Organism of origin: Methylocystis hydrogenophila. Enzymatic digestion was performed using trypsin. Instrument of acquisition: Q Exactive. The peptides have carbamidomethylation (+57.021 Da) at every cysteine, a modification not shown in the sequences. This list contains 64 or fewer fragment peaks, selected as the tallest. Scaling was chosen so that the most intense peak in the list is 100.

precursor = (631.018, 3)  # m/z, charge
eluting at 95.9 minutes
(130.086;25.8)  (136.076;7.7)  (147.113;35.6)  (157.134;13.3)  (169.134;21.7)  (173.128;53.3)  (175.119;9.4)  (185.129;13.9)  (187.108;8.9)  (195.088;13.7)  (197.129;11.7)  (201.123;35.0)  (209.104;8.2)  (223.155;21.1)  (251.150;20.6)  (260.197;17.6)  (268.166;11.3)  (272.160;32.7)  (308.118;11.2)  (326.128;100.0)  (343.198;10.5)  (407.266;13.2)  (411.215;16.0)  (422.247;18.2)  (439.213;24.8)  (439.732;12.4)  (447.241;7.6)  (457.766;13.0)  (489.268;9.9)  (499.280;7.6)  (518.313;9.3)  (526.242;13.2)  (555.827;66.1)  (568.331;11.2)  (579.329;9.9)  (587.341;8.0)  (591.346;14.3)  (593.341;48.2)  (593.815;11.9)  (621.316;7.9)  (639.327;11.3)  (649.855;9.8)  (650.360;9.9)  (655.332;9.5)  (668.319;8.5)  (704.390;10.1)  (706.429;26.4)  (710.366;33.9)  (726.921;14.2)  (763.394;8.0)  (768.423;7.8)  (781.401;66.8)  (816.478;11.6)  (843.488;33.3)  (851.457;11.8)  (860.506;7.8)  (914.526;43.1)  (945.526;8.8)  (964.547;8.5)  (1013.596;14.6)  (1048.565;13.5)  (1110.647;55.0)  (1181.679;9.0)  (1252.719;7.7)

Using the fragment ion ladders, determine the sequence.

A precursor at m/z 631.018 with charge 3+ means a neutral mass of 1890.032 Da.

y series, C-terminal residue first, counted from water plus a proton (19.018):
y1 147.113: +128.095 = K
y2 260.197: +113.084 = L/I
y3 407.266: +147.069 = F
y4 593.341: +186.075 = W
y5 706.429: +113.088 = L/I
y6 843.488: +137.059 = H
y7 914.526: +71.038 = A
y8 1013.596: +99.070 = V
y9 1110.647: +97.051 = P
y10 1181.679: +71.032 = A
y11 1252.719: +71.040 = A
Step from the last y ion to MH+: 638.32 = an unresolved gap

b series, N-terminal residue first, counted from a proton (1.007):
b 326.128: +325.121 = an unresolved gap
b 439.213: +113.085 = L/I
b 526.242: +87.029 = S
b 639.327: +113.085 = L/I
b 710.366: +71.039 = A
b 781.401: +71.035 = A
b 1048.565: +267.164 = an unresolved gap

Reading, N- to C-terminus: [gap 325.121]LSLAAPVAHLWFLK (unresolved stretches are given as masses). Mass does not tell L from I, so L stands for either.

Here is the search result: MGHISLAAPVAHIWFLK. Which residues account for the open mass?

MGH accounts for the 325.121 gap (calc. 325.121).
Total: 1890.034 Da calculated, 1890.032 Da from the precursor.

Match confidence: 0.99
Annotation:
130.086 → y1-17
147.113 → y1
157.134 → int. LA-28
169.134 → int. PV-28
173.128 → int. IS-28
185.129 → int. LA
195.088 → int. GH
197.129 → int. PV
201.123 → int. IS
209.104 → int. AH
223.155 → int. HI-28
251.150 → int. HI
260.197 → y2
268.166 → int. APV
272.160 → int. SLA
308.118 → b3-18
326.128 → b3
343.198 → int. SLAA
407.266 → y3
411.215 → a4
422.247 → y6^2+
439.213 → b4
439.732 → b9^2+
447.241 → int. IWF
457.766 → y7^2+
489.268 → b10^2+
518.313 → int. PVAHI
526.242 → b5
555.827 → y9^2+
568.331 → y15^3+
587.341 → y16^3+
591.346 → y10^2+
593.341 → y4
621.316 → b6-18
639.327 → b6
649.855 → b13^2+
650.360 → b13^2+ iso1
704.390 → int. PVAHIW
706.429 → y5
710.366 → b7
726.921 → y13^2+
763.394 → b8-18
781.401 → b8
843.488 → y6
914.526 → y7
1013.596 → y8
1048.565 → b11
1110.647 → y9
1181.679 → y10
1252.719 → y11